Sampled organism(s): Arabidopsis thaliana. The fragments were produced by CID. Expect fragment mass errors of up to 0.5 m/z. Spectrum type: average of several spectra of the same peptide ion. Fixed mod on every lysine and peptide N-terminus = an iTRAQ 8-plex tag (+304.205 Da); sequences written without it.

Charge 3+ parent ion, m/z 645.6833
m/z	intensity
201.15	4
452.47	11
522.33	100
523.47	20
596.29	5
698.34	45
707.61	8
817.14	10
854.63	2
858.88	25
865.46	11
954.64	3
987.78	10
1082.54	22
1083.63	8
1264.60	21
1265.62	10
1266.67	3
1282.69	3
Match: YEENLELSMAK (prob. 0.90)
Modifications: only the fixed ones; Formula: C71[13C]14H139N19[15N]2O27S; Theoretical neutral mass: 1934.0280 Da; Source protein: Probable ATP synthase 24 kDa subunit, mitochondrial (At2g21870, Q9SJ12); Position in protein: 190-200; Order not fixed by the main ion series: Y1-E6, L7-S8, A10-K11
Fragment matches: 522.33 y2, 698.34 a3, 1082.54 b6, 1264.60 b8-H2O, 523.47 y2 M+1, 1265.62 b8-H2O M+1, 707.61 b9++, 1083.63 b6 M+1, 596.29 y8-H2O++, 1282.69 b8